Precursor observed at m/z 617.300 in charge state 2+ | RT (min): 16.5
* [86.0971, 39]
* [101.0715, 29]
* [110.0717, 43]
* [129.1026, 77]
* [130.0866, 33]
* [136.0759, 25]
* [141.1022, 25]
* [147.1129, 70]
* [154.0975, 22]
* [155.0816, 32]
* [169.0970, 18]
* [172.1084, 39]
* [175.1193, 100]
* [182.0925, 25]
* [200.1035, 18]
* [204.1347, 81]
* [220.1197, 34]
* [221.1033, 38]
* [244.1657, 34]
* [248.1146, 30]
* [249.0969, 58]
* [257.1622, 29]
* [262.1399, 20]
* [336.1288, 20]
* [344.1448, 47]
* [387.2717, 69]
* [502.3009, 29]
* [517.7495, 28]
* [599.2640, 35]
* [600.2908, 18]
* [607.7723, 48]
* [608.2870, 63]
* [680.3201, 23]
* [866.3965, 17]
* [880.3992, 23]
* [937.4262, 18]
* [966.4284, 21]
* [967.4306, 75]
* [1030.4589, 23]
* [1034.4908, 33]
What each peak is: 147.1129 -> y1 +K, 866.3965 -> y7, 1034.4908 -> y9 +PA, 517.7495 -> y9^2, 200.1035 -> b2 +QA, 129.1026 -> y1-H2O, 130.0866 -> y1-NH3, 182.0925 -> b2-H2O, 101.0715 -> a1, 172.1084 -> a2, 608.2870 -> precursor-H2O^2, 136.0759 -> imm Y
Ranking:
#1 QAPANDQQAYK	90%
Molecular formula: C52H80N16O19
Matched intensity: 30%
Bonds covered: 3 of 10
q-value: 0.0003
Protein match: Minor capsid protein (spig-9, Q20724)
Residues: 79-89
Protein's organism: Caenorhabditis elegans
Observed mass: 1232.585 Da
Stretches of unproven order: Q1-A2, P3-A4, N5-Y10

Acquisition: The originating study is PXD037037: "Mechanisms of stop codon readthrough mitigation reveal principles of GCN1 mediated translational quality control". Organisms in this study: Caenorhabditis elegans and Homo sapiens. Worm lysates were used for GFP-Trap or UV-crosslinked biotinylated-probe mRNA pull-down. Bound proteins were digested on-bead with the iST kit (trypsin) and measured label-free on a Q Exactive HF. Enzymatic digestion was performed using trypsin. Data were collected with HCD fragmentation on Q Exactive HF.